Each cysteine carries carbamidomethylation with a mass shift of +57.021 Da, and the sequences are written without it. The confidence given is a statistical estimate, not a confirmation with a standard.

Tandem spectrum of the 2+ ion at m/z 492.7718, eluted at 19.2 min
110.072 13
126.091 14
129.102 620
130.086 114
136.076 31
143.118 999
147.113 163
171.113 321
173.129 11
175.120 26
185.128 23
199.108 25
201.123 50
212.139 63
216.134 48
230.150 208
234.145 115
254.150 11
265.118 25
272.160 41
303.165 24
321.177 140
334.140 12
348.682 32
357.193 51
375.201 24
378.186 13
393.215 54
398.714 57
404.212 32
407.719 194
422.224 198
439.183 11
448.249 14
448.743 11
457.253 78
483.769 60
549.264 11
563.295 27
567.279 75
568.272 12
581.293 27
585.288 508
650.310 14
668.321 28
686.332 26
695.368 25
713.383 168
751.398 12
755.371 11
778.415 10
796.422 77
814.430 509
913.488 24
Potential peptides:
1. AVTKYTSSK (confident, 99%)
Calculated mass: 983.5288 Da
Error: +0.3 ppm
Explained intensity: 94%
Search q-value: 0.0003
Residues whose order the peaks leave open: none
Annotation:
y1-H2O 129.10
y1-NH3 130.09
Imm-Y 136.08
a2 143.12
y1 147.11
b2 171.11
internal VT-CO 173.13
internal VT 201.12
internal TK-H2O 212.14
y2-H2O 216.13
internal TK 230.15
y2 234.15
b3-H2O 254.15
internal YT 265.12
b3 272.16
y3-H2O 303.17
y3 321.18
y6-NH3²⁺ 348.68
y6²⁺ 357.19
internal TKY-H2O 375.20
internal TKY 393.22
y7-H2O²⁺ 398.71
y4-H2O 404.21
y7²⁺ 407.72
y4 422.22
internal YTSS 439.18
y8-H2O²⁺ 448.25
y8-NH3²⁺ 448.74
y8²⁺ 457.25
prec-H2O²⁺ 483.77
y5-H2O 567.28
y5 585.29
y6-H2O 695.37
y6 713.38
b7 751.40
y7-H2O 796.42
y7 814.43

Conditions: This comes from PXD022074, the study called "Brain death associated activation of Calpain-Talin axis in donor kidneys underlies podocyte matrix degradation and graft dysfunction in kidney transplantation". Organism: Homo sapiens. Sample details: run type: fraction series; material: kidney cortex biopsy, pooled; fraction: gel slice 23. Protein digestion was performed with trypsin. The peptides were measured on Q Exactive HF.